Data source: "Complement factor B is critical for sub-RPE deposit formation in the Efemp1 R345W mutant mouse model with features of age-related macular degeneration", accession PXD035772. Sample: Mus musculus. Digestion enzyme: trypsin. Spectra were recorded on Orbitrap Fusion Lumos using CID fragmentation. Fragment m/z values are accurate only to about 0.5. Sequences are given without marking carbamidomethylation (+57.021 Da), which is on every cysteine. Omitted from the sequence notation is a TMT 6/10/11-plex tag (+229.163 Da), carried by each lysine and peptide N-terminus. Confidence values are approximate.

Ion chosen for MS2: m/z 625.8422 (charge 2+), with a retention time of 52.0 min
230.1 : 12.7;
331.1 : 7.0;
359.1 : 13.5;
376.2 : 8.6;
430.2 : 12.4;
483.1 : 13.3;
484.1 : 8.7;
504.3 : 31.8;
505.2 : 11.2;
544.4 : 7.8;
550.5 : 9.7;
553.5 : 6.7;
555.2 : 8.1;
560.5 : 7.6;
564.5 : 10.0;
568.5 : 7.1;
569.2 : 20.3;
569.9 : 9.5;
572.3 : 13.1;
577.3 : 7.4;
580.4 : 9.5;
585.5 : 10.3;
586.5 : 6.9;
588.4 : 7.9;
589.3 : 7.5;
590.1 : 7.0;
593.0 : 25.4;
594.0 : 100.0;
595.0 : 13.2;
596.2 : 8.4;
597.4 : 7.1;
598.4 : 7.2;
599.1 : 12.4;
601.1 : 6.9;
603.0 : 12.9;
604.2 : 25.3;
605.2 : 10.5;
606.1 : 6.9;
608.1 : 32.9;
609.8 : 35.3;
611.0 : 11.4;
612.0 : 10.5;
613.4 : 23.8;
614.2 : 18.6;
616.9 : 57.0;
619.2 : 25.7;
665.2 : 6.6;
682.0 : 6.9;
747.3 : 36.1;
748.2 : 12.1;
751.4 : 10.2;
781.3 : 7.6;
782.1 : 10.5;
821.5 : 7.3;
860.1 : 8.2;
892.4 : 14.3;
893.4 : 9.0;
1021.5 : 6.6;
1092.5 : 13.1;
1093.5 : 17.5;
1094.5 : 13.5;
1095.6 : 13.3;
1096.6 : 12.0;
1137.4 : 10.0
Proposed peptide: EAW(+15.99)DAGK
Conf.: 0.90
PTMs: oxidation on W3
Share of listed intensity explained: 31%
Bond coverage: 5 of 6
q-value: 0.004
Protein: Acetyl-CoA acetyltransferase, mitochondrial (Acat1, Q8QZT1)
Location: 221-227
Species: Mus musculus
Residues the ladder does not order: A5-G6
Ion assignments: y_1+ (376.2), y_3+ (504.3), y_4+ (619.2), y_5+ (821.5), y_6+ (892.4), b_1+ (359.1), b_2+ (430.2), b_4+ (747.3), b_3-H2O+ (614.2), a_1+ (331.1), a_3+ (604.2), p-H2O++ (616.9), y_3+ iso1 (505.2), b_4+ iso1 (748.2), y_6+ iso1 (893.4)